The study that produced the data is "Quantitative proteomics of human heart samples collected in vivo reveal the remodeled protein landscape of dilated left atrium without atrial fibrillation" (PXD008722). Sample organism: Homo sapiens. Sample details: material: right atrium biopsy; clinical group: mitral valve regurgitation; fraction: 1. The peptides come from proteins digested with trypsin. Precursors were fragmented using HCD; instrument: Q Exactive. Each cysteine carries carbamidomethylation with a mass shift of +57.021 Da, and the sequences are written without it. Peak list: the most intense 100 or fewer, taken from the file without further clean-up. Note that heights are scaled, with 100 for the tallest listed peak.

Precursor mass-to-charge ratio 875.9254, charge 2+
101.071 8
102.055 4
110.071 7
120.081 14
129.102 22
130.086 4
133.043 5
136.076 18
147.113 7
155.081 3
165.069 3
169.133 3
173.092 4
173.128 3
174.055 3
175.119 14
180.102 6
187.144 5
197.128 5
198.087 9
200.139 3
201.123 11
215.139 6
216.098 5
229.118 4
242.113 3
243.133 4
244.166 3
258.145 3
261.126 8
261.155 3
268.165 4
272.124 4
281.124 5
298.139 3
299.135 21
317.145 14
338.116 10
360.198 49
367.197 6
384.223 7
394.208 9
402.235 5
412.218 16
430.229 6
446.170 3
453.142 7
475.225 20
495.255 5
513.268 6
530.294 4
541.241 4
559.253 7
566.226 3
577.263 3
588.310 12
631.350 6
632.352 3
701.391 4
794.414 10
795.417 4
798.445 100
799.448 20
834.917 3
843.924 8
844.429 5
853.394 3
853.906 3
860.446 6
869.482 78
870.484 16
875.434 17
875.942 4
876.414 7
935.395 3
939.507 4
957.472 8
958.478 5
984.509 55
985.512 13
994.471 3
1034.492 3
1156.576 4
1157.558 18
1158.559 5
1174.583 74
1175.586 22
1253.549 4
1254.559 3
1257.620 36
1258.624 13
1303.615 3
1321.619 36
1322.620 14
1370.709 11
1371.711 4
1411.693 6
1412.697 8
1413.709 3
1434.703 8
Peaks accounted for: 175.119 y1 +R, 360.198 y4 +GGA, 475.225 y5 +D, 588.310 y6 +L, 701.391 y7 +L, 798.445 y8 +P, 869.482 y9 +A, 984.509 y10 +D, 1174.583 y11 +W(kyn), 1321.619 y12 +M(ox), 1434.703 y13 +L, 216.098 b3 +GSA, 317.145 b4 +T, 430.229 b5 +L, 577.263 b6 +M(ox), 1156.576 y11-H2O, 1157.558 y11-NH3, 1257.620 y12-CH4SO, 1303.615 y12-H2O, 1370.709 y13-CH4SO, 198.087 b3-H2O, 299.135 b4-H2O, 412.218 b5-H2O, 513.268 b6-CH4SO, 559.253 b6-H2O, 935.395 b9-H2O, 402.235 a5, 843.924 precursor-CH4SO 2+, 155.081 int AT-H2O, 173.092 int AT, 187.144 int TL-CO, 197.128 int TL-H2O, 201.123 int LD-CO, 215.139 int TL, 229.118 int LD, 261.126 int LM(ox), 338.116 int M(ox)W(kyn), 453.142 int M(ox)W(kyn)D, 566.226 int LM(ox)W(kyn)D, 799.448 y8 M+1, 844.429 precursor-CH4SO 2+ M+1, 870.484 y9 M+1, 985.512 y10 M+1, 1158.559 y11-NH3 M+1, 1175.586 y11 M+1, 1258.624 y12-CH4SO M+1, 1322.620 y12 M+1, 1371.711 y13-CH4SO M+1
Interpretation: GSATLM(ox)W(kyn)DAPLLDGGAR (prob. 90%)
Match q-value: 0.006
Protein match: Titin (TTN, Q8WZ42)
Protein positions: 29390-29406
Taxon: Homo sapiens